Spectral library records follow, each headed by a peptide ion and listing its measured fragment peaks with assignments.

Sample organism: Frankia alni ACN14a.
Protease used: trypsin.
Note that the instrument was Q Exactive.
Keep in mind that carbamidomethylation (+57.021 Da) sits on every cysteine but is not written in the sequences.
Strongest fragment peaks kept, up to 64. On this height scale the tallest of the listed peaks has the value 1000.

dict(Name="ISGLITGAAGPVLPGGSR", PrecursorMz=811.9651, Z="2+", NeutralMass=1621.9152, peakList={
    120.0811: 51,
    129.1027: 60,
    130.0862: 42,
    136.0757: 68,
    143.1180: (44, "internal-GL-CO"),
    147.1124: 49,
    171.1127: (43, "internal-GL"),
    171.1493: 83,
    173.1284: (41, "a2"),
    175.1195: (115, "y1"),
    187.1079: 59,
    201.1236: (95, "b2"),
    209.1048: 63,
    211.1436: (38, "internal-LP"),
    215.1394: (51, "internal-IT"),
    240.1340: (211, "b3-H2O"),
    254.1496: (43, "internal-GPV"),
    258.1447: (443, "b3"),
    326.2061: 42,
    341.1815: 64,
    343.2346: (386, "a4"),
    347.6970: 50,
    353.2185: (46, "b4-H2O"),
    371.2289: (418, "b4"),
    383.2171: 213,
    418.7347: 317,
    454.2565: 303,
    456.2207: (76, "y5-NH3"),
    456.3195: (65, "a5"),
    469.2389: 40,
    472.2772: 54,
    473.2465: (570, "y5"),
    484.3116: (41, "b5"),
    503.7896: 78,
    582.3240: 68,
    586.3335: (103, "y6"),
    600.3377: 91,
    653.3581: 44,
    671.3743: 59,
    694.3911: 60,
    742.3461: 52,
    765.4260: (106, "y8-NH3"),
    782.4523: (396, "y8"),
    794.3936: 61,
    808.3845: 51,
    836.4637: 110,
    839.4747: (734, "y9"),
    857.4315: 75,
    879.4374: 48,
    907.5003: 193,
    910.5111: (489, "y10"),
    970.5073: 42,
    981.5493: (191, "y11"),
    1006.5804: 60,
    1011.4858: 410,
    1028.5452: 41,
    1038.5701: (630, "y12"),
    1139.6173: (1000, "y13"),
    1141.5332: 60,
    1228.6044: 51,
    1239.5909: 52,
    1252.7047: (278, "y14"),
    1327.6383: 48,
    1427.6766: 51
})
ID confidence: secure

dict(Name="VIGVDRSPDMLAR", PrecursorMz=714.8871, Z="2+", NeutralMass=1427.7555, peakList={
    110.0718: 71,
    112.0872: (83, "imm. R-NH3"),
    115.0868: 93,
    120.0810: 199,
    129.1022: 115,
    136.0757: 90,
    143.0814: 92,
    143.1181: (70, "internal-IG-CO"),
    158.0927: (110, "y1-NH3"),
    171.1128: (80, "internal-IG"),
    175.1192: (773, "y1"),
    185.1281: (69, "internal-LA"),
    185.1651: (520, "a2"),
    186.0870: 85,
    187.1075: 37,
    187.1440: 149,
    200.1031: 78,
    213.1600: (184, "b2"),
    215.1404: 59,
    229.1297: (150, "y2-NH3"),
    233.1651: 132,
    235.1077: 81,
    270.1810: (142, "b3"),
    274.1870: 259,
    302.9594: 63,
    341.2551: 36,
    411.1981: 65,
    439.1924: 37,
    473.2509: (780, "y8 2+"),
    486.2720: 158,
    490.2810: (1000, "y4"),
    608.8113: (75, "y11 2+"),
    640.3794: (93, "b6"),
    693.8731: 78,
    697.3666: 230,
    699.8766: 63,
    700.3921: 38,
    702.3629: (178, "y6"),
    705.8794: (225, "parent-H2O 2+"),
    743.4019: 38,
    746.4049: 576,
    789.3937: (233, "y7"),
    790.3822: 38,
    817.3679: 62,
    859.4893: 255,
    880.4152: 117,
    928.4645: (75, "y8-NH3"),
    938.0566: 68,
    939.4899: (870, "b9"),
    943.4816: 95,
    954.4593: 37,
    972.5705: 68,
    1014.5355: 77,
    1026.4872: 36,
    1043.4965: (201, "y9-NH3"),
    1070.5289: (157, "b10"),
    1086.5891: 49,
    1156.5892: 102,
    1183.6278: 125,
    1199.5922: (376, "y11-NH3"),
    1200.5785: 175,
    1226.6530: (122, "a12"),
    1254.6467: (212, "b12"),
    1272.6658: 36
})
ID confidence: secure

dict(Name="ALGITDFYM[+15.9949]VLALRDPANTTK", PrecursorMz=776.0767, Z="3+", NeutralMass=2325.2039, peakList={
    171.1129: (277, "internal-LG"),
    175.1193: 271,
    185.1285: (649, "b2"),
    201.1236: 170,
    226.1187: 340,
    229.1187: 120,
    242.1499: (1000, "b3"),
    248.1607: (170, "y2"),
    267.1493: 530,
    295.1447: 169,
    305.1812: 115,
    327.2390: 411,
    339.2035: 190,
    349.2092: (124, "y3"),
    364.1494: (209, "internal-TDF"),
    463.2597: (139, "y4"),
    468.2459: 140,
    522.2639: 142,
    529.3719: 168,
    541.3075: 135,
    567.3132: 142,
    570.3127: 124,
    613.3297: (119, "y6-H2O"),
    631.3428: (888, "y6"),
    640.3815: 123,
    649.8826: (124, "y12 2+"),
    723.3897: (137, "y13 2+"),
    743.4650: 328,
    745.3916: 181,
    772.9219: (115, "y14-CH4SO 2+"),
    801.4221: 119,
    804.9217: (214, "y14 2+"),
    846.4655: (173, "y15-CH4SO 2+"),
    874.4304: 156,
    878.4536: (255, "y15 2+"),
    902.4750: (135, "y8"),
    903.9746: (148, "y16-CH4SO 2+"),
    904.4797: (200, "y16-CH4SO 2+ 13C"),
    925.5161: 243,
    930.4583: 234,
    935.9731: (194, "y16 2+"),
    936.4730: (269, "y16 2+ 13C"),
    954.4967: (574, "y17-CH4SO 2+"),
    978.5129: 143,
    986.4962: (667, "y17 2+"),
    996.5499: 149,
    1015.5568: (199, "y9"),
    1021.4975: 141,
    1022.4980: 191,
    1028.6030: 212,
    1039.5474: (318, "y19-CH4SO 2+"),
    1041.5684: 118,
    1071.5510: (377, "y19 2+"),
    1086.5867: (246, "y10"),
    1097.5599: 123,
    1111.5800: 194,
    1143.6223: 164,
    1168.6030: 128,
    1199.6747: (277, "y11"),
    1240.6244: (146, "b11"),
    1257.6659: 255,
    1277.6525: 130,
    1298.7489: (146, "y12"),
    1341.6589: 229
})
ID confidence: secure

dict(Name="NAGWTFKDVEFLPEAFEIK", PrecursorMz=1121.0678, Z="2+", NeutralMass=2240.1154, peakList={
    158.0922: (80, "a2"),
    159.0917: (200, "imm. W"),
    175.1191: 134,
    186.0875: (326, "b2"),
    193.0969: 74,
    199.1086: (68, "internal-PE-CO"),
    201.1226: 64,
    221.0914: 62,
    227.1026: (232, "internal-PE"),
    233.1287: 75,
    243.1089: (229, "b3"),
    260.1969: (307, "y2"),
    261.1234: 82,
    277.1192: (102, "internal-EF"),
    298.1398: (419, "internal-PEA"),
    345.1555: (100, "internal-GWT"),
    348.1481: 81,
    371.2302: (121, "y3-H2O"),
    389.2404: (115, "y3"),
    401.1934: (127, "a4"),
    417.2159: 77,
    429.1877: (111, "b4"),
    445.2095: (109, "internal-PEAF"),
    491.2143: (74, "internal-DVEF"),
    512.2220: (103, "b5-H2O"),
    530.2305: 122,
    536.3089: (224, "y4"),
    574.2497: (334, "internal-PEAFE"),
    607.3465: (260, "y5"),
    608.3421: 62,
    619.3054: 62,
    659.2966: (78, "b6-H2O"),
    687.3359: (185, "internal-PEAFEI"),
    705.3472: 64,
    732.3914: 186,
    770.3833: 92,
    833.4411: (1000, "y7"),
    835.4340: 74,
    879.4605: 118,
    920.4258: (158, "b8"),
    946.5266: (211, "y8"),
    980.5091: 105,
    981.4966: 64,
    1000.5076: 75,
    1019.4977: (136, "b9"),
    1028.5281: (74, "y17 2+"),
    1046.6367: 79,
    1093.5978: (184, "y9"),
    1112.0897: 74,
    1112.5647: 156,
    1148.5402: (164, "b10"),
    1166.5828: 67,
    1222.6332: (187, "y10"),
    1223.6323: (207, "y10 13C"),
    1295.6195: 182,
    1321.6979: (189, "y11"),
    1390.6809: (80, "b12-H2O"),
    1391.6686: (80, "b12-NH3"),
    1408.6897: (399, "b12"),
    1410.6727: 101,
    1436.7321: (279, "y12"),
    1564.8257: (168, "y13"),
    1711.8989: (129, "y14"),
    1812.9449: (126, "y15")
})
ID confidence: secure

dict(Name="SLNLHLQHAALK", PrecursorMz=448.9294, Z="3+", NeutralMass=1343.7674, peakList={
    101.0714: (23, "imm. Q"),
    110.0716: (203, "imm. H"),
    120.0810: 57,
    128.1068: 34,
    129.1024: (154, "y1-H2O"),
    130.0862: (109, "y1-NH3"),
    136.0758: 31,
    147.1128: (161, "y1"),
    173.0933: 80,
    173.1285: (1000, "a2"),
    175.1190: 53,
    183.1129: (21, "b2-H2O"),
    185.1285: (23, "internal-AL"),
    200.1393: (101, "internal-LN-CO"),
    201.1236: (120, "b2"),
    221.1285: 238,
    223.1560: (31, "internal-LH-CO"),
    228.1352: (45, "internal-LN"),
    248.1604: 28,
    249.1232: 27,
    249.1592: 35,
    251.1499: (78, "internal-LH"),
    260.1968: (68, "y2"),
    276.1655: 65,
    288.1188: 25,
    315.1664: (22, "b3"),
    329.6750: 39,
    331.2343: (49, "y3"),
    347.1832: 42,
    361.0257: 51,
    362.0265: 67,
    363.0229: 35,
    365.1940: (69, "internal-NLH"),
    372.2025: 34,
    386.2155: 22,
    402.2712: (55, "y4"),
    407.7196: 45,
    443.2381: 77,
    459.2693: (224, "y8 2+"),
    464.2612: 23,
    472.2607: (24, "b8 2+"),
    478.2761: (24, "internal-LNLH"),
    488.2485: 26,
    499.7813: 24,
    507.7748: (32, "b9 2+"),
    508.2648: 26,
    510.2658: 25,
    515.8112: (54, "y9 2+"),
    516.3192: 33,
    520.8018: 23,
    521.2858: 46,
    539.3306: (47, "y5"),
    543.2966: (21, "b10 2+"),
    564.3206: (43, "y10-NH3 2+"),
    572.8327: (136, "y10 2+"),
    578.3206: 22,
    648.3569: 170,
    658.3419: 29,
    667.3893: (50, "y6"),
    771.4290: 26,
    780.4724: (116, "y7"),
    795.4247: 23,
    885.4733: 39,
    917.5347: (56, "y8")
})
ID confidence: secure

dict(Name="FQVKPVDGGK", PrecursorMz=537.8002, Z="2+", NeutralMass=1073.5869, peakList={
    84.0814: (196, "imm. K-NH3"),
    86.0971: 137,
    91.0578: 39,
    101.0714: (41, "imm. Q"),
    110.0715: 109,
    112.0873: 37,
    120.0811: (860, "imm. F"),
    129.1024: (644, "y1-H2O"),
    130.0866: (64, "y1-NH3"),
    136.0760: 66,
    147.1129: (152, "y1"),
    149.0451: 81,
    165.1024: 563,
    167.0557: 237,
    168.0556: 64,
    175.1192: 170,
    186.0887: 57,
    204.1345: (63, "y2"),
    216.0979: 61,
    223.0634: 75,
    228.1709: (171, "internal-VK"),
    239.0952: 64,
    240.0956: 42,
    242.0807: 40,
    248.1396: (42, "a2"),
    259.1076: (192, "b2-NH3"),
    261.1559: (443, "y3"),
    276.1343: (1000, "b2"),
    281.0515: 72,
    282.0510: 51,
    299.0615: 568,
    301.0596: 284,
    312.1540: (64, "internal-PVD"),
    344.9778: 46,
    345.9781: 49,
    347.2037: (42, "a3"),
    359.0286: 63,
    360.0320: 78,
    361.0267: 43,
    375.2028: (165, "b3"),
    376.1805: (152, "y4"),
    381.6792: 54,
    415.0366: 75,
    416.0372: 183,
    417.0351: 140,
    440.2502: (56, "internal-KPVD"),
    444.2115: 40,
    455.2623: (177, "y9-H2O 2+"),
    455.7555: (214, "y9-NH3 2+"),
    464.2689: (64, "y9 2+"),
    482.2155: 83,
    520.2831: 123,
    554.2949: (95, "y6-H2O"),
    572.3041: (889, "y6"),
    625.2958: 65,
    682.3894: (70, "b6-NH3"),
    683.3801: 37,
    700.3983: (376, "y7"),
    762.3547: 47,
    781.4563: (46, "y8-H2O"),
    789.4068: 40,
    799.4678: (483, "y8"),
    814.4475: (68, "b7"),
    860.4490: 63
})
ID confidence: secure